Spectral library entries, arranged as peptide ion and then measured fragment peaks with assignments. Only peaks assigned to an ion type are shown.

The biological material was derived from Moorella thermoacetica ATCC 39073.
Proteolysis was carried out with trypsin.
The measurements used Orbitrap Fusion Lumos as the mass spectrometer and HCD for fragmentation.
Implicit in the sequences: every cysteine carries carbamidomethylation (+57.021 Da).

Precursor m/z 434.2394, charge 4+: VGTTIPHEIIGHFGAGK
110.07=385 imm(H)
120.08=577 imm(F)
129.10=464 a(2)
130.09=154 y(1)-NH3
147.11=208 y(1)
204.13=200 y(2)
332.19=193 y(4)
421.56=234 y(12) 3+
479.26=353 y(5)
583.31=652 y(11) 2+
622.83=167 y(12)-H2O 2+
631.84=999 y(12) 2+
673.34=410 y(7)
786.43=324 y(8)
899.51=283 y(9)
1028.55=526 y(10)
Est. probability: 99%